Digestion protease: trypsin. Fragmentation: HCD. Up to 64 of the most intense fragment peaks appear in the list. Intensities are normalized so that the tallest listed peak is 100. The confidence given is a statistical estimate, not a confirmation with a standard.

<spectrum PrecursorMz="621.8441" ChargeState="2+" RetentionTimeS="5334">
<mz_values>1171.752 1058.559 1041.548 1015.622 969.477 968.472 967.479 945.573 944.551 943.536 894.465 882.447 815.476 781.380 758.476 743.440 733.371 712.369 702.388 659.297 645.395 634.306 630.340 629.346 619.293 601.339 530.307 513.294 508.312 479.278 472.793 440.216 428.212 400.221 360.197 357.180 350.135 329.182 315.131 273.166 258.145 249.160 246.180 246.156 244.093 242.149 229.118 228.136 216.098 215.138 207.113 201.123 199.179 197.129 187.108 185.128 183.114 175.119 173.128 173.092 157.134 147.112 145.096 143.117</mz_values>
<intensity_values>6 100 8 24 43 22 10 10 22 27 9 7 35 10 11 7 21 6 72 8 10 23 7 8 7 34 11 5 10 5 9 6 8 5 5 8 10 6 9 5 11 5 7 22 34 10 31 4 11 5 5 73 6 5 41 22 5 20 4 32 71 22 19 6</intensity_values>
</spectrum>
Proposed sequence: AIN(+0.98)GALTAGLGQR
How sure: almost certain, 99%
Other contenders: n/a
Molecular formula: C52H91N17O18
Calculated mass: 1241.6728 Da
Error: +0.7 ppm
Matched intensity: 43%
Cleavages seen: 9 of 12
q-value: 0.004
Species: Bdellovibrio bacteriovorus
Neutral mass: 1241.674 Da
Fragment assignments:
157.134,a2
175.119,y1
185.128,b2
228.136,int GLG
242.149,int GAL
244.093,int N(+0.98)GA
329.182,a4
357.180,b4
360.197,y3
400.221,a5
428.212,b5
530.307,y5
601.339,y6
702.388,y7
815.476,y8
943.536,y10
1041.548,y11-NH3
1058.559,y11